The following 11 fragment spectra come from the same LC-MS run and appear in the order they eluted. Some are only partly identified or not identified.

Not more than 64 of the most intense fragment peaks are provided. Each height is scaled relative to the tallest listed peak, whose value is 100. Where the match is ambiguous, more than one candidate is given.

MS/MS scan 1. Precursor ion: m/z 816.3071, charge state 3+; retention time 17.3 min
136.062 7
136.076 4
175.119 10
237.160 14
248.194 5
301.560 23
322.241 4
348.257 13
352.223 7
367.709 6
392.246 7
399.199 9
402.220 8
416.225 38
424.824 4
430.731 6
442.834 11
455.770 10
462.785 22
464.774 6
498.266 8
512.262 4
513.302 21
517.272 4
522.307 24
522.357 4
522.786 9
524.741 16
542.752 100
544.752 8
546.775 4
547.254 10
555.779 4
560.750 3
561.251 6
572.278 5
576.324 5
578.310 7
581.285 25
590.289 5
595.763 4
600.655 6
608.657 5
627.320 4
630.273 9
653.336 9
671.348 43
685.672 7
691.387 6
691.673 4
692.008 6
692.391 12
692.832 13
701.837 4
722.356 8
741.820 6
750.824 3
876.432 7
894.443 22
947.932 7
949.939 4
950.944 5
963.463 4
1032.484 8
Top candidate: [+304.2071]-SGERS[+79.9663]GYS[+79.9663]S[+79.9663]PGS[+79.9663]PGTPGSR 0.95
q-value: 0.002; Protein match: Microtubule-associated protein tau (Mapt, P10637); Location: 483-501; Species: Mus musculus; Neutral mass: 2445.899 Da
Fragment ions: {"immonium Y": 136.076, "y1": 175.119, "b4++": 367.709, "b1": 392.246, "y4-NH3": 399.199, "b5-H3PO4++": 402.220, "y4": 416.225, "b6-H3PO4++": 430.731, "b7-H3PO4++": 512.262, "y5": 517.272, "b7++": 561.251, "b3": 578.310, "b8-H3PO4++": 595.763, "y7-H2O": 653.336, "y7": 671.348, "y10-H3PO4": 894.443}

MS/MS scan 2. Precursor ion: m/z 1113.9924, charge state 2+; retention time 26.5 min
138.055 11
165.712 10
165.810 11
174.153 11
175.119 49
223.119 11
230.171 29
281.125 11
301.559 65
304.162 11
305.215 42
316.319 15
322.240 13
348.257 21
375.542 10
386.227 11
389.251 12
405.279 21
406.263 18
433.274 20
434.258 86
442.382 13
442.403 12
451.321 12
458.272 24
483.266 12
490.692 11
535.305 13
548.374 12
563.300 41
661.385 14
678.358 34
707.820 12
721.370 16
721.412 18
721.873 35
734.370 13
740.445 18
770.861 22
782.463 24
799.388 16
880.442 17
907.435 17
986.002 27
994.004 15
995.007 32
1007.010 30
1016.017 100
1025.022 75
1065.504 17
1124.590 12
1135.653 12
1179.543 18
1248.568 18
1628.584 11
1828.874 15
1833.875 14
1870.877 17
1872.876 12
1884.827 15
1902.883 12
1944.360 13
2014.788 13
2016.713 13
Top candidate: [+304.2071]-EEGTGESAGGS[+79.9663]PARS[+79.9663]LTR with an M+1 precursor 0.80; or [+304.2071]-EEGTGESAGGS[+79.9663]PARSLT[+79.9663]R with an M+1 precursor 0.15
Protein match: Syntaphilin (Snph, Q80U23); Location: 194-211; Species: Mus musculus; Neutral mass: 2225.970 Da (M+1 peak)
Fragment ions (best match): {"y1": 175.119, "cleaved tag": 305.215, "y3": 389.251, "a1": 406.263, "b1": 434.258, "y4-H3PO4": 458.272, "a2": 535.305, "b2": 563.300, "b4": 721.370, "y7-H3PO4": 782.463, "y7": 880.442, "b6": 907.435, "b8": 1065.504, "b10": 1179.543, "b11-H3PO4": 1248.568}

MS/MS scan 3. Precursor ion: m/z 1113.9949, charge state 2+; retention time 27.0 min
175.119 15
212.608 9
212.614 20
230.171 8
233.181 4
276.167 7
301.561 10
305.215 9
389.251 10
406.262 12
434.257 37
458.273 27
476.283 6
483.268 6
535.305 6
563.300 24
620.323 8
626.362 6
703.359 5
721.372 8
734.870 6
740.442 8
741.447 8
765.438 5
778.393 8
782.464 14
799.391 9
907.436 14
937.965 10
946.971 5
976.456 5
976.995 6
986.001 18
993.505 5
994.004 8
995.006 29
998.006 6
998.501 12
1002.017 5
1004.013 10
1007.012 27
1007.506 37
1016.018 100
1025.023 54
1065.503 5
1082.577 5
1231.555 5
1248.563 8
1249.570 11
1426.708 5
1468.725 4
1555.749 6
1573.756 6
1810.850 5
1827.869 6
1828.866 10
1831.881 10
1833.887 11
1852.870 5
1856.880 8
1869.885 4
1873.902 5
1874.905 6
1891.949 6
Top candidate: [+304.2071]-EEGTGESAGGS[+79.9663]PARS[+79.9663]LTR with an M+1 precursor 0.90
Protein match: Syntaphilin (Snph, Q80U23); Location: 194-211; Species: Mus musculus; Neutral mass: 2225.975 Da (M+1 peak)
Fragment ions: {"y1": 175.119, "y2": 276.167, "cleaved tag": 305.215, "y3": 389.251, "a1": 406.262, "b1": 434.257, "y4-H3PO4": 458.273, "a2": 535.305, "b2": 563.300, "b3": 620.323, "b4-H2O": 703.359, "b4": 721.372, "b5": 778.393, "y7-H3PO4": 782.464, "b6": 907.436, "b7-H2O": 976.456, "b8": 1065.503, "b11-H3PO4": 1248.563, "b11-H3PO4 M+1": 1249.570}

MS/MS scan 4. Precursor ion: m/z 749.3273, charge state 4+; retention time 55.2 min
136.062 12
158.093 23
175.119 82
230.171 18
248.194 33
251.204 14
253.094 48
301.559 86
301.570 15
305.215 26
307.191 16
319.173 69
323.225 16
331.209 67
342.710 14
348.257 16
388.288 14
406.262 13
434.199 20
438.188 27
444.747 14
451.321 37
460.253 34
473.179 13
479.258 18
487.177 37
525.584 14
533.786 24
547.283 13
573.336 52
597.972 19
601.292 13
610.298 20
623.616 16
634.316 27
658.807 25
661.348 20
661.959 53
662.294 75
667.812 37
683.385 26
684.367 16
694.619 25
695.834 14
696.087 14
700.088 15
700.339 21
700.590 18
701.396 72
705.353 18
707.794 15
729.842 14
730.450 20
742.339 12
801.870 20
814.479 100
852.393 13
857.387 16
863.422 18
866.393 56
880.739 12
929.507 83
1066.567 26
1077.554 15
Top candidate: [+304.2071]-TGES[+79.9663]ARSEDDAAS[+79.9663]GEHDIQIEGVR with an M+1 precursor 0.85; or [+304.2071]-TGESARS[+79.9663]EDDAAS[+79.9663]GEHDIQIEGVR with an M+1 precursor 0.05
Protein match: Synaptic vesicle 2-related protein (Svop, Q8BFT9); Location: 19-42; Species: Mus musculus; Neutral mass: 2993.280 Da (M+1 peak)
Fragment ions (best match): {"y1-NH3": 158.093, "y1": 175.119, "cleaved tag": 305.215, "y3": 331.209, "b1": 406.262, "b6-H3PO4++": 444.747, "y4": 460.253, "y9++": 533.786, "y5": 573.336, "b9-H3PO4++": 610.298, "b4-H3PO4": 661.348, "b10-H3PO4++": 667.812, "y6-H2O": 683.385, "y6-NH3": 684.367, "y6": 701.396, "b10-H2O++": 707.794, "y7": 814.479, "y8": 929.507, "y9": 1066.567}

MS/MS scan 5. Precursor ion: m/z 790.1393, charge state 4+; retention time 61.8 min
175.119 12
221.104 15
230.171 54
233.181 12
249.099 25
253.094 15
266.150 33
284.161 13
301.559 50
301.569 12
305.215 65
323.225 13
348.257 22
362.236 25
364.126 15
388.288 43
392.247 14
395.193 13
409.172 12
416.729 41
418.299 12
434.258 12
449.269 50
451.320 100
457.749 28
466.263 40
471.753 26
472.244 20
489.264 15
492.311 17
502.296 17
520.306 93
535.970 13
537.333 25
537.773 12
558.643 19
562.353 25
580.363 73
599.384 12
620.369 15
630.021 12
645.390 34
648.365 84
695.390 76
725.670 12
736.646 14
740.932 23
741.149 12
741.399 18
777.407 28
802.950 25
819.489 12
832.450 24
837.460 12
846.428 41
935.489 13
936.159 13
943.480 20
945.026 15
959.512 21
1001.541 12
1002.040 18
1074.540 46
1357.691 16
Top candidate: [+304.2071]-GSAQESLDT[+79.9663]IS[+79.9663]PK[+304.2071]N[+0.9840]QHDEK[+304.2071] 0.70; or [+304.2071]-GSAQESLDT[+79.9663]IS[+79.9663]PK[+304.2071]NQ[+0.9840]HDEK[+304.2071] 0.10; or something else 0.20
Protein match: Microtubule-associated protein 2 (Map2, P20357); Location: 598-616; Species: Mus musculus; Neutral mass: 3156.528 Da
Fragment ions (best match): {"HD internal": 253.094, "cleaved tag": 305.215, "b1": 362.236, "y4++": 416.729, "b2": 449.269, "y1": 451.320, "y5-H2O++": 471.753, "y5-NH3++": 472.244, "a3": 492.311, "b3-H2O": 502.296, "b3": 520.306, "y2-H2O": 562.353, "y2": 580.363, "a4": 620.369, "PK[+304.2071]N[+0.9840] internal": 645.390, "b4": 648.365, "y3": 695.390, "b5": 777.407, "y8++": 802.950, "y4": 832.450, "y9-H3PO4++": 837.460, "b6-H2O": 846.428, "y5-NH3": 943.480, "b7-H2O": 959.512, "b8-H2O": 1074.540}

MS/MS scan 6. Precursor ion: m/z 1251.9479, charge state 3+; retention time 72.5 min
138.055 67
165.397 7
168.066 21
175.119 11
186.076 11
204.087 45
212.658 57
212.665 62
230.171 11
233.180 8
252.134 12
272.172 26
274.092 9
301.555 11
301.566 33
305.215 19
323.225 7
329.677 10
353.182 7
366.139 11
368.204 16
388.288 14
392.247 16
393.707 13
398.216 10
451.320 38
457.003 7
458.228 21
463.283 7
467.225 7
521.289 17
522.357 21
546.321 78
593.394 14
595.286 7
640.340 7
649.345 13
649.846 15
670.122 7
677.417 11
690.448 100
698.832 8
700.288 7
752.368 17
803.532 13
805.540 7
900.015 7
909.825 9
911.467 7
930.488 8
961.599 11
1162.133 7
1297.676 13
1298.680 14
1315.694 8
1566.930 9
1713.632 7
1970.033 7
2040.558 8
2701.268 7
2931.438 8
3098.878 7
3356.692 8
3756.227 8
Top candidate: [+304.2071]-SAT[+79.9663]PATDGRATPATEESTVPATQS[+79.9663]SALPAAK[+304.2071] with an M+1 precursor 0.25; or [+304.2071]-SAT[+79.9663]PATDGRATPATEESTVPAT[+79.9663]QSSALPAAK[+304.2071] with an M+1 precursor 0.15; or [+304.2071]-SAT[+79.9663]PATDGRATPATEES[+79.9663]TVPATQSSALPAAK[+304.2071] with an M+1 precursor 0.15; or [+304.2071]-SAT[+79.9663]PATDGRATPATEEST[+79.9663]VPATQSSALPAAK[+304.2071] with an M+1 precursor 0.10; or something else 0.35
Neutral mass: 3752.822 Da (M+1 peak)
Fragment ions (best match): {"cleaved tag": 305.215, "b1": 392.247, "y1": 451.320, "b2": 463.283, "y2": 522.357, "b3-H3PO4": 546.321, "y3": 593.394, "y4": 690.448, "b11-NH3++": 698.832, "y5": 803.532, "b7-H3PO4": 930.488, "y7": 961.599, "b11-H3PO4": 1315.694}

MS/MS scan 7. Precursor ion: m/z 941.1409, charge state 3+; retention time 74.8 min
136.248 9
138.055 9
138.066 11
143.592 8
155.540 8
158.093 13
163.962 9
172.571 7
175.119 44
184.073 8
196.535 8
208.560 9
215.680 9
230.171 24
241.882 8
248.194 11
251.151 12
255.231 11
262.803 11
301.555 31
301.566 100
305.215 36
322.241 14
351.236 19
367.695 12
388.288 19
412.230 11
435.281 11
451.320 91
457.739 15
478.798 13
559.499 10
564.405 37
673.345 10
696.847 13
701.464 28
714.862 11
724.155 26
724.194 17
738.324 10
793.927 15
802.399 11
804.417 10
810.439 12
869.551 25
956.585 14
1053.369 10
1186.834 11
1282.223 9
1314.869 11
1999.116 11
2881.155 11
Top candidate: [+304.2071]-SRPS[+79.9663]S[+79.9663]DLNNSTLQSPAHLK[+304.2071] with an M+1 precursor 0.20; or [+304.2071]-SRPSS[+79.9663]DLNNS[+79.9663]TLQSPAHLK[+304.2071] with an M+1 precursor 0.10; or [+304.2071]-S[+79.9663]RPSS[+79.9663]DLNNSTLQSPAHLK[+304.2071] with an M+1 precursor 0.10; or [+304.2071]-SRPSS[+79.9663]DLNNST[+79.9663]LQSPAHLK[+304.2071] with an M+1 precursor 0.10; or something else 0.50
Neutral mass: 2820.401 Da (M+1 peak)
Fragment ions (best match): {"cleaved tag": 305.215, "y3++": 351.236, "y5++": 435.281, "y1": 451.320, "y6++": 478.798, "y2": 564.405, "y3": 701.464, "y5": 869.551, "y6": 956.585}

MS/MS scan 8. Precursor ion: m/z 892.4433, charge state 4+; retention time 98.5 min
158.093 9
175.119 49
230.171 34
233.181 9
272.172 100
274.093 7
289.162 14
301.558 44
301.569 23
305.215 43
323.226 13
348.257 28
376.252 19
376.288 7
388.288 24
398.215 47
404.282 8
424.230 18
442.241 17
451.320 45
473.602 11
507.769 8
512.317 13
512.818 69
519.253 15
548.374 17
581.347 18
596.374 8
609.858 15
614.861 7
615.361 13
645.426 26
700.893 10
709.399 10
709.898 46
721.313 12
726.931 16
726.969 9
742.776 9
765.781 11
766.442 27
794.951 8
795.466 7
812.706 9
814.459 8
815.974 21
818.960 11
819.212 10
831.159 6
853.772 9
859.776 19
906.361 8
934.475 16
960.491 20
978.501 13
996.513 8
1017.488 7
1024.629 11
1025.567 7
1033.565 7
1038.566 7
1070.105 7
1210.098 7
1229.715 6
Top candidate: [+304.2071]-AK[+304.2071]TDHGAEIVY[+79.9663]K[+304.2071]S[+79.9663]PVVSGDTS[+79.9663]PR 0.70; or [+304.2071]-AK[+304.2071]TDHGAEIVYK[+304.2071]S[+79.9663]PVVS[+79.9663]GDTS[+79.9663]PR 0.15; or [+304.2071]-AK[+304.2071]TDHGAEIVY[+79.9663]K[+304.2071]S[+79.9663]PVVSGDT[+79.9663]SPR 0.05; or [+304.2071]-AK[+304.2071]TDHGAEIVY[+79.9663]K[+304.2071]SPVVS[+79.9663]GDTS[+79.9663]PR 0.05
Protein match: Microtubule-associated protein tau (Mapt, P10637); Location: 676-698; Species: Mus musculus; Neutral mass: 3565.744 Da
Fragment ions (best match): {"y1-NH3": 158.093, "y1": 175.119, "y2": 272.172, "cleaved tag": 305.215, "a1": 348.257, "b1": 376.252, "y4-H3PO4": 442.241, "b8+++": 473.602, "b4++": 512.818, "b5++": 581.347, "b6++": 609.858, "b8-H2O++": 700.893, "b8++": 709.898, "b9++": 766.442, "b10++": 815.974, "y10-H3PO4": 996.513, "b4": 1024.629}

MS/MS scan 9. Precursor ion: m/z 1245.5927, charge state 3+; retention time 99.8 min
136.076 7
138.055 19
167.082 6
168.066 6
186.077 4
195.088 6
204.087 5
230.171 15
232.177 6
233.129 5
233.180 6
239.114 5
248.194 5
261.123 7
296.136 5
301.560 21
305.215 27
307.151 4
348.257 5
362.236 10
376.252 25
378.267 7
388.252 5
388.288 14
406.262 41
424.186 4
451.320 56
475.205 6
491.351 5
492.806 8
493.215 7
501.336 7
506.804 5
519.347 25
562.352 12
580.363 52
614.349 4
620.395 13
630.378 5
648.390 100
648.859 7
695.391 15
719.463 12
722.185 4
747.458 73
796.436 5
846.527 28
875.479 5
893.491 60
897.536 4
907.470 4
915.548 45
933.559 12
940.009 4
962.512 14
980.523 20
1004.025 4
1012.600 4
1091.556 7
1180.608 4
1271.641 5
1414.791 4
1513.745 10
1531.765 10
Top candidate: [+304.2071]-TLEVVSPS[+79.9663]QSVTGSAGHT[+79.9663]PYYQSPTDEK[+304.2071] with an M+1 precursor 0.35; or [+304.2071]-TLEVVS[+79.9663]PSQSVTGSAGHT[+79.9663]PYYQSPTDEK[+304.2071] with an M+1 precursor 0.25; or [+304.2071]-TLEVVSPSQS[+79.9663]VTGSAGHT[+79.9663]PYYQSPTDEK[+304.2071] with an M+1 precursor 0.05; or something else 0.35
Neutral mass: 3733.756 Da (M+1 peak)
Fragment ions (best match): {"immonium Y": 136.076, "GH internal": 195.088, "PY-CO internal": 233.129, "PY internal": 261.123, "cleaved tag": 305.215, "a1": 378.267, "b1": 406.262, "PYY internal": 424.186, "y1": 451.320, "a2": 491.351, "b2-H2O": 501.336, "b2": 519.347, "y2-H2O": 562.352, "y2": 580.363, "a3": 620.395, "b3-H2O": 630.378, "b3": 648.390, "y3": 695.391, "a4": 719.463, "b4": 747.458, "y4": 796.436, "b5": 846.527, "y5-H2O": 875.479, "y5": 893.491, "b6-H2O": 915.548, "b6": 933.559, "y6-H2O": 962.512, "y6": 980.523, "b7-H2O": 1012.600, "y7-NH3": 1091.556, "y8": 1271.641, "y10-H2O": 1513.745, "y10": 1531.765}

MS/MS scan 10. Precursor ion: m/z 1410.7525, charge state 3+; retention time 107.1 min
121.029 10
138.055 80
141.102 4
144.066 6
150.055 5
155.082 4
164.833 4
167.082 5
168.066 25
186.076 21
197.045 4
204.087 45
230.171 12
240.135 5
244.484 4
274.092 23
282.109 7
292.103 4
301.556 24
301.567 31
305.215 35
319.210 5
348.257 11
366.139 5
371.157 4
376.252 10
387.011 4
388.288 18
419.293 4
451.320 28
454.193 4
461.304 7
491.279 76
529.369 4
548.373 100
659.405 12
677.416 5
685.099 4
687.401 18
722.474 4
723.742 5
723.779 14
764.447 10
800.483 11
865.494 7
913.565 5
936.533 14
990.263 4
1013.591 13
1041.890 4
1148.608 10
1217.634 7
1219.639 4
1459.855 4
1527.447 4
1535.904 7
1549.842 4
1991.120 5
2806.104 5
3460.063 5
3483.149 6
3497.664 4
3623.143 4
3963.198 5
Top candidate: [+304.2071]-ADPVLLNNHSNLK[+304.2071]PAPTVPAAPSS[+79.9663]PDATSEPK[+304.2071] with an M+2 precursor 0.30; or [+304.2071]-ADPVLLNNHS[+79.9663]N[+0.9840]LK[+304.2071]PAPTVPAAPSSPDATSEPK[+304.2071] with an M+1 precursor 0.20; or [+304.2071]-ADPVLLNN[+0.9840]HS[+79.9663]NLK[+304.2071]PAPTVPAAPSSPDATSEPK[+304.2071] with an M+1 precursor 0.15; or [+304.2071]-ADPVLLN[+0.9840]NHS[+79.9663]NLK[+304.2071]PAPTVPAAPSSPDATSEPK[+304.2071] with an M+1 precursor 0.10; or something else 0.25
Neutral mass: 4229.236 Da (M+2 peak)
Fragment ions (best match): {"PAA internal": 240.135, "cleaved tag": 305.215, "a1": 348.257, "b1": 376.252, "y1": 451.320, "b2": 491.279, "y2": 548.373, "y3-H2O": 659.405, "y3": 677.416, "b4": 687.401, "y4": 764.447, "b5": 800.483, "y5": 865.494, "b6": 913.565, "y6": 936.533, "y8": 1148.608, "y9-H3PO4": 1217.634}

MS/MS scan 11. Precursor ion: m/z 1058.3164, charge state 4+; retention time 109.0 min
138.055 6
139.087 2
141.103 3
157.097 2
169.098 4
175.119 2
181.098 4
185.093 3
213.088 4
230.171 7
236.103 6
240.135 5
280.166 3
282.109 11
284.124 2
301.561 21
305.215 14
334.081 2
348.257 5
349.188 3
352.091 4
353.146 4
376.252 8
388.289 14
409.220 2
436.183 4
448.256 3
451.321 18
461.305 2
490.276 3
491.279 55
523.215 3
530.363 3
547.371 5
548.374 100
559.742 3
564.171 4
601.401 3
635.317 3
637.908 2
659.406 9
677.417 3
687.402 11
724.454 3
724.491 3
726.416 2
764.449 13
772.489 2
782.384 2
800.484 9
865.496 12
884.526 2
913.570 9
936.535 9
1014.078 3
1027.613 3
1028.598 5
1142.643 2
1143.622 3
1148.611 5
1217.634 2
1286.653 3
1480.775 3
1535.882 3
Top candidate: [+304.2071]-ADPVLLN[+0.9840]NHSNLK[+304.2071]PAPT[+79.9663]VPAAPSSPDATSEPK[+304.2071] with an M+1 precursor 0.55; or [+304.2071]-ADPVLLNN[+0.9840]HSNLK[+304.2071]PAPT[+79.9663]VPAAPSSPDATSEPK[+304.2071] with an M+1 precursor 0.30; or something else 0.15
Protein match: Cell cycle exit and neuronal differentiation protein 1 (Cend1, Q9JKC6); Location: 67-98; Species: Mus musculus; Neutral mass: 4229.236 Da (M+1 peak)
Fragment ions (best match): {"PA-CO internal": 141.103, "PS-CO internal": 157.097, "PA internal": 169.098, "PS internal": 185.093, "DP internal": 213.088, "PAA internal": 240.135, "PDA internal": 284.124, "cleaved tag": 305.215, "a1": 348.257, "b1": 376.252, "y1": 451.321, "b2": 491.279, "y2-H2O": 530.363, "y2": 548.374, "K[+304.2071]PA internal": 601.401, "y3-H2O": 659.406, "y3": 677.417, "b4": 687.402, "y4": 764.449, "a5": 772.489, "b5": 800.484, "y5": 865.496, "b6": 913.570, "y6": 936.535, "b7": 1028.598, "b8": 1142.643, "y8": 1148.611, "y9-H2O": 1217.634, "b11": 1480.775}

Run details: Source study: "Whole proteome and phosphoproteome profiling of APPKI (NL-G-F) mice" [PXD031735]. Species sampled: Mus musculus. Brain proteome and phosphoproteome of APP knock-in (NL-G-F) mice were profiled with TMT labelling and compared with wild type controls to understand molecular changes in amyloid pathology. Sample details: material: brain. Enzymatic digestion was performed using trypsin. How were the spectra acquired? On Q Exactive HF, using HCD.